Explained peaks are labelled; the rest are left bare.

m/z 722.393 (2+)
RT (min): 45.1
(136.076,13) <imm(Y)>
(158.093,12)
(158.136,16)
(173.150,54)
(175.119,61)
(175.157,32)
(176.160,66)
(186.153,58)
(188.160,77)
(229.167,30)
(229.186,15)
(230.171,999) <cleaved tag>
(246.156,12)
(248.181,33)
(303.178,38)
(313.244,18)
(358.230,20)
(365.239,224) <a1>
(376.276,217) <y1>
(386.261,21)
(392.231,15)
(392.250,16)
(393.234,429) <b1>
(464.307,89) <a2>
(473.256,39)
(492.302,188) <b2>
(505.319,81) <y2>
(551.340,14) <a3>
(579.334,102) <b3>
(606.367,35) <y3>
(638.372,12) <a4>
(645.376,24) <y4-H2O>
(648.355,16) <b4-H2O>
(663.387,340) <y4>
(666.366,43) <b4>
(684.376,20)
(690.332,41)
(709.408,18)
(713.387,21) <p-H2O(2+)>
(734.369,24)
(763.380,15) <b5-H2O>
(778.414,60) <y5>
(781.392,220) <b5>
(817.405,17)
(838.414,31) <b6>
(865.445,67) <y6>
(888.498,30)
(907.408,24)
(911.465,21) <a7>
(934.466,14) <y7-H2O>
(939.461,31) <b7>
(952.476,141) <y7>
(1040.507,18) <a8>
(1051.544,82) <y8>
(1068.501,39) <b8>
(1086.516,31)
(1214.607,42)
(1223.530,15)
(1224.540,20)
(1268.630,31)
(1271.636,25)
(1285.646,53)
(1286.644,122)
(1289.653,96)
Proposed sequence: [TMT6plex]-YVSSDGTEK[TMT6plex] - 99%
Modifications: a TMT 6/10/11-plex tag on the N-terminus and a TMT 6/10/11-plex tag on K9
Molecular formula: C57[13C]8H104N12[15N]2O22
Species: Mus musculus
Measured neutral mass: 1442.771 Da

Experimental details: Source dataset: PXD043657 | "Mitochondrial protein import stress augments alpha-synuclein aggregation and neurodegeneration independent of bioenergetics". Sample origin: Mus musculus. Sample details: material: spinal cord, Triton X-100 insoluble fraction; extract: 0.5% Triton X-100 insoluble fraction. The proteins underwent trypsin digestion. Which instrument? Orbitrap Fusion Lumos.